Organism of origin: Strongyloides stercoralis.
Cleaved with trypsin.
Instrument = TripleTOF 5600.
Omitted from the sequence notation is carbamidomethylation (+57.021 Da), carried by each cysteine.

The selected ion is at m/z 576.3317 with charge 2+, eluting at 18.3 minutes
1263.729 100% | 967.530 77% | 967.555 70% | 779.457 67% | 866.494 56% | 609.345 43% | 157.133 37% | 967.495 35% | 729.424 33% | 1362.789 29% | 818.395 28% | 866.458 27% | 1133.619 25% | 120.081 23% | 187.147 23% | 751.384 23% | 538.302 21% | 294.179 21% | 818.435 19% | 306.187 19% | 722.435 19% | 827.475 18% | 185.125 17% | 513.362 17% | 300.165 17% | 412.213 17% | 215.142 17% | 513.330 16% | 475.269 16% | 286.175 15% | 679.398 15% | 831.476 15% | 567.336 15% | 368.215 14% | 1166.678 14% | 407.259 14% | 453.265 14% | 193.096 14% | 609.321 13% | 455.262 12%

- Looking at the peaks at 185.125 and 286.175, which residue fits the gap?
  gap=101.050; residue=threonine (T); residue mass=101.048

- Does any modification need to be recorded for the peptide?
  No, nothing to report.

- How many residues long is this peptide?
  It has 11 residues.

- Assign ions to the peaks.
  294.179 → y2 +FK
407.259 → y3 +L
538.302 → y4 +M
609.345 → y5 +A
722.435 → y6 +I
779.457 → y7 +G
866.494 → y8 +S
967.530 → y9 +T
185.125 → b2 +AL
286.175 → b3 +T
475.269 → y9-H2O++
412.213 → b5-H2O
157.133 → a2
120.081 → immonium F

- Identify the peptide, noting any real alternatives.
  ALTSGIAMLFK
Assignment confidence: high

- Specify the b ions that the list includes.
  b2 and b3.

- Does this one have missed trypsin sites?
  It has none.

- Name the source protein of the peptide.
  Dihydrolipoyl dehydrogenase (A0A0K0E091), residues 122 to 132.

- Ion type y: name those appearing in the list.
  y2, y3, y4, y5, y6, y7, y8 and y9.